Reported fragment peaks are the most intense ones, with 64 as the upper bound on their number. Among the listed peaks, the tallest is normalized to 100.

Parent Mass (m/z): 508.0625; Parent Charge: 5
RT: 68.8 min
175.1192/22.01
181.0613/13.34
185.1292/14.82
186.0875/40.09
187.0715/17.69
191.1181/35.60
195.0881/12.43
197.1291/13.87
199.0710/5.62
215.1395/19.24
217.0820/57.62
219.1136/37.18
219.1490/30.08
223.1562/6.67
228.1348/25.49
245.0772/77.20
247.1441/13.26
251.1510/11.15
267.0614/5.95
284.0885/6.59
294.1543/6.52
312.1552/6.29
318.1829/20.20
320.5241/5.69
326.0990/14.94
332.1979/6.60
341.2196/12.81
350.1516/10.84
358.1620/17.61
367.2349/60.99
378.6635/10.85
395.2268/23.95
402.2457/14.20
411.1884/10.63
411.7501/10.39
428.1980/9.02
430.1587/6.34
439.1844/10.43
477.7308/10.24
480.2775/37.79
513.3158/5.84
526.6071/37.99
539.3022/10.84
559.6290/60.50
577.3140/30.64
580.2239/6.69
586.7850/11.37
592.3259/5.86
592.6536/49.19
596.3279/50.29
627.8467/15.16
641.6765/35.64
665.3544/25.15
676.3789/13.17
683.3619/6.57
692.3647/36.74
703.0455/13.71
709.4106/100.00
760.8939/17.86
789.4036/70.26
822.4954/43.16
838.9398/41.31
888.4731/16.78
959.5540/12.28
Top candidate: NADELAFVVGHEASHHILGHINR
Certainty: 99%
Monoisotopic mass: 2535.2731 Da | Mass error: +1.2 ppm | Intensity explained: 79% | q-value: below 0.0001 | From protein: Peptidase M48, Ste24p (Pden_2172, A1B420) | Organism: Paracoccus denitrificans | Observed mass: 2535.276 Da
What each peak is:
175.1192: y1
402.2457: y3
539.3022: y4
596.3279: y5
709.4106: y6
822.4954: y7
411.7501: y7(2+)
959.5540: y8
480.2775: y8(2+)
320.5241: y8(3+)
592.3259: y10(2+)
627.8467: y11(2+)
692.3647: y12(2+)
760.8939: y13(2+)
789.4036: y14(2+)
526.6071: y14(3+)
838.9398: y15(2+)
559.6290: y15(3+)
888.4731: y16(2+)
592.6536: y16(3+)
641.6765: y17(3+)
665.3544: y18(3+)
703.0455: y19(3+)
186.0875: b2
430.1587: b4
683.3619: y12-H2O(2+)
284.0885: b3-NH3
185.1292: int LA
187.0715: int AD
191.1181: int AF-CO
195.0881: int GH
217.0820: int DE-CO
219.1136: int AF
219.1490: int FV-CO
223.1562: int HI-CO
228.1348: int IN
245.0772: int DE
247.1441: int FV
251.1510: int HI
294.1543: int VGH
318.1829: int AFV
332.1979: int LAF
358.1620: int DEL

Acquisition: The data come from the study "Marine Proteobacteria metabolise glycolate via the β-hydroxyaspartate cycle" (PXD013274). Sample from Paracoccus denitrificans PD1222. The sample: strain: PD1222; material: cells; time: mid-exponential phase; extract: SDS lysate, tryptic peptides (SP3). Cleaved with trypsin. Spectra from Q Exactive.